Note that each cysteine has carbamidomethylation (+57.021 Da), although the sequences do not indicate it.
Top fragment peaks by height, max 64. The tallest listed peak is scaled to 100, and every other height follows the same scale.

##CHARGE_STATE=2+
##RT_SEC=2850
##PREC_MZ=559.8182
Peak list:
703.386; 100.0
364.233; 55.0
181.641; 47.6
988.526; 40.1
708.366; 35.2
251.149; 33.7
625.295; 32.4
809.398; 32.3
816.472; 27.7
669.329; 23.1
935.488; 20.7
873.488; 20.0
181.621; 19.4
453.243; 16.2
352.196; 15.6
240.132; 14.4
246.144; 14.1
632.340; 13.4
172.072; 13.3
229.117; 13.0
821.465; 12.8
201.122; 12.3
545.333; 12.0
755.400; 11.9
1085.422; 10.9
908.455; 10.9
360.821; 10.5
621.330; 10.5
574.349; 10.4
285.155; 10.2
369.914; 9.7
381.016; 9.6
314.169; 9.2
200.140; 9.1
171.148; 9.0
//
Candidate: LHIPGGGALGNL
P(correct): 99%
Modifications: none | Monoisotopic mass: 1117.6244 Da | Mass error: -2.3 ppm | Backbone bonds with an ion: 5 of 11 | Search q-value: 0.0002 | From protein: Long-chain-fatty-acid--CoA ligase 1 (FAA1, P30624) | Residues: 403-414 | Stretches of unproven order: L1-H2, P4-A8, N11-L12
Fragment ions: 246.14 y2, 755.40 y9, 251.15 b2, 364.23 b3, 703.39 b8, 352.20 b8(2+), 816.47 b9, 873.49 b10, 229.12 y2-NH3, 285.16 y3-H2O, 988.53 y11-NH3, 172.07 GN internal, 453.24 PGGGAL internal

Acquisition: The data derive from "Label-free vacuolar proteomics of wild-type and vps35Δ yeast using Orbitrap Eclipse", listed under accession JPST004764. Taxon: Saccharomyces cerevisiae. Sample details: strain: BY4741; material: isolated vacuoles; genotype: wild type; time: stationary phase. The proteins had been digested by trypsin. Data were collected with HCD fragmentation on Orbitrap Eclipse.